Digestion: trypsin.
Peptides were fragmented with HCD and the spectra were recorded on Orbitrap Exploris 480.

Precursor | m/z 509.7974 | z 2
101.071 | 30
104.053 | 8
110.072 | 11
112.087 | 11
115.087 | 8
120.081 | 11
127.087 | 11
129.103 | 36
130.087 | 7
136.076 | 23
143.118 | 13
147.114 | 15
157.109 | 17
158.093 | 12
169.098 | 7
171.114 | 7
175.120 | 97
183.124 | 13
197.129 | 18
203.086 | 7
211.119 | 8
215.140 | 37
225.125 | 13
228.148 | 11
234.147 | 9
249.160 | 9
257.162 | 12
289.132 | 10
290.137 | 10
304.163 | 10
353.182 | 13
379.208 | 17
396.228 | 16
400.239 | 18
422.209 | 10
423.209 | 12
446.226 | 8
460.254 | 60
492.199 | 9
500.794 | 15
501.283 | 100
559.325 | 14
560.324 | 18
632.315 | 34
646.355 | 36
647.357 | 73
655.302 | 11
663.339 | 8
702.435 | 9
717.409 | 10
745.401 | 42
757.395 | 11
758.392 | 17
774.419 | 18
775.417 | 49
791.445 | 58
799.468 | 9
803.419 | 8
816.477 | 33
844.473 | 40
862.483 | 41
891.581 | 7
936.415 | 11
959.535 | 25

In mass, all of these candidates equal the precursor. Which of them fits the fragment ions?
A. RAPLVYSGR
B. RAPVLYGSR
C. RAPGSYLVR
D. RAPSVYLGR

Result: C, RAPGSYLVR. The number of matched b and y ions is 6 for A, 6 for B, 8 for C and 6 for D.

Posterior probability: 0.99
Peak identities: immonium R-NH3 112.087 | immonium Y 136.076 | y1-H2O 157.109 | y1-NH3 158.093 | y1 175.120 | b2-NH3 211.119 | b2 228.148 | y2-NH3 257.162 | y7++ 396.228 | precursor-H2O++ 500.794 | precursor-NH3++ 501.283 | b6 632.315 | a7 717.409 | b7 745.401 | y7-NH3 774.419 | y7 791.445 | a8 816.477 | b8 844.473 | y8 862.483